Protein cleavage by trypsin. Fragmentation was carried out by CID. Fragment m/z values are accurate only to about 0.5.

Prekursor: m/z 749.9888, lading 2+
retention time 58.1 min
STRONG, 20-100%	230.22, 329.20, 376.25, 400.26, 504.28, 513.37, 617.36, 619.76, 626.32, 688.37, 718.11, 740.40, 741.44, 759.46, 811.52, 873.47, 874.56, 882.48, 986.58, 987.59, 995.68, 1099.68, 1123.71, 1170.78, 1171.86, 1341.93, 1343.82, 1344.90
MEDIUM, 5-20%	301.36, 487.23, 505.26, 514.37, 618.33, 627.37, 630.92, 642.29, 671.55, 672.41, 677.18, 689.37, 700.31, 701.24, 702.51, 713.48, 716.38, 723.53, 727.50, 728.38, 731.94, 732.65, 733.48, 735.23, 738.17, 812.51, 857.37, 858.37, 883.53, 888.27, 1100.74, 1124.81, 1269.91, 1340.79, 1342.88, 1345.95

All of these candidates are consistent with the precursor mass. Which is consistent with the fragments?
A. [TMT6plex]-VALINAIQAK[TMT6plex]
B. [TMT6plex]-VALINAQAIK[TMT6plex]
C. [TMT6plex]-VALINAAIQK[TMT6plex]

[TMT6plex]-VALINAAIQK[TMT6plex], option C.

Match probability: 99%
Peak annotations:
- 301.36: a1
- 329.20: b1
- 376.25: y1
- 400.26: b2
- 487.23: y2-NH3
- 504.28: y2
- 505.26: y2 M+1
- 513.37: b3
- 514.37: b3 M+1
- 617.36: y3
- 618.33: y3 M+1
- 626.32: b4
- 627.37: b4 M+1
- 688.37: y4
- 689.37: y4 M+1
- 740.40: b5
- 759.46: y5
- 811.52: b6
- 812.51: b6 M+1
- 873.47: y6
- 874.56: y6 M+1
- 882.48: b7
- 883.53: b7 M+1
- 986.58: y7
- 987.59: y7 M+1
- 995.68: b8
- 1099.68: y8
- 1100.74: y8 M+1
- 1123.71: b9
- 1124.81: b9 M+1
- 1170.78: y9
- 1171.86: y9 M+1